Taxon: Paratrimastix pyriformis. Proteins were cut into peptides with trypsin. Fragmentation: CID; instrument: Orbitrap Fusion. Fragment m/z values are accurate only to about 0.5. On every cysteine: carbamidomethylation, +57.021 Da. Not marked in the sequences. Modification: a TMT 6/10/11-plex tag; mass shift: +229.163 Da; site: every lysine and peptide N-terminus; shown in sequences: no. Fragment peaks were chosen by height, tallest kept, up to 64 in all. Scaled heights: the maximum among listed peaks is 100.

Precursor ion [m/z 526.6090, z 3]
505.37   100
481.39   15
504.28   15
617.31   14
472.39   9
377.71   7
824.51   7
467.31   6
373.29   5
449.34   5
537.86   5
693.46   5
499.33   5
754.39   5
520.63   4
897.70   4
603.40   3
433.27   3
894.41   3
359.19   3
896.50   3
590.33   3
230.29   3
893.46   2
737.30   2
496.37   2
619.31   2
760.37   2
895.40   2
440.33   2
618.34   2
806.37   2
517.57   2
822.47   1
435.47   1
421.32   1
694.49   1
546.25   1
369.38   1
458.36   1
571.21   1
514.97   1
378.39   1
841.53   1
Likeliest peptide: M(ox)VNFSHIMPTR
Assignment confidence: secure, 99%
Mods: oxidation on M1; Precursor error: -0.3 ppm; Share of listed intensity explained: 36%; Bond coverage: 5 of 10; Stretches of unproven order: M1-N3, F4-S5, P9-R11
Assignments: 373.29 y3+, 504.28 y4+, 617.31 y5+, 754.39 y6+, 377.71 y6++, 590.33 b3+, 824.51 b5+, 481.39 b6++, 537.86 b7++, 603.40 b8++, 472.39 b6-H2O++, 693.46 b10-H2O++, 618.34 y5+ 13C